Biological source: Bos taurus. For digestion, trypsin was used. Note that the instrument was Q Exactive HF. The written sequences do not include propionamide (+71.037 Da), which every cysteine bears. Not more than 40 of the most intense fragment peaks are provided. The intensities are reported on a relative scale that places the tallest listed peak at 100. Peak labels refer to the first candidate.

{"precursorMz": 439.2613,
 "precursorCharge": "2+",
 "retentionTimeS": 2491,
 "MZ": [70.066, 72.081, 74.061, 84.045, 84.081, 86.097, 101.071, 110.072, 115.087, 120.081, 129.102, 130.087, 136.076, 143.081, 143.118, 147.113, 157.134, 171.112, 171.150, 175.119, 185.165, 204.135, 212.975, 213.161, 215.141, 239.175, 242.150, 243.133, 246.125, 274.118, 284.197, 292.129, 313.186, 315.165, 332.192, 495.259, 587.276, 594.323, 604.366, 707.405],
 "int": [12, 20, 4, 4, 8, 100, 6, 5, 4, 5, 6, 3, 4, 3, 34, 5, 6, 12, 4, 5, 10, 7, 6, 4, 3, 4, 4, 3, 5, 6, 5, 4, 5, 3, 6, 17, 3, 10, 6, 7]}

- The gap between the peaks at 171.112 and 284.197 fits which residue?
  gap=113.085; residue=leucine or isoleucine (L/I); residue mass=113.084

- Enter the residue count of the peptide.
  The peptide is 8 residues long.

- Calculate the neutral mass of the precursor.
  876.508 Da [(m/z − 1.00728) × 2].

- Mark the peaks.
  147.113,y1
204.135,y2
332.192,y3
495.259,y4
594.323,y5
707.405,y6
171.112,b2
284.197,b3
129.102,y1-18
130.087,y1-17
315.165,y3-17
143.118,a2
185.165,int LV-28
213.161,int LV
292.129,int YQ
72.081,imm. V
84.045,imm. Q-17
84.081,imm. K-17
86.097,imm. L/I
101.071,imm. Q
136.076,imm. Y

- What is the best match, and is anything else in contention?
  GLLVYQGK
Estimated confidence: 0.99

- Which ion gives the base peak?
  You are looking at imm. L/I at m/z 86.097, which corresponds to the immonium ion of leucine or isoleucine.

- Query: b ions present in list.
  b2 and b3.

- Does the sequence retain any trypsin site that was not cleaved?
  It has none.

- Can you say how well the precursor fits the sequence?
  The calculated m/z is 439.2607, so the error is +1.3 ppm.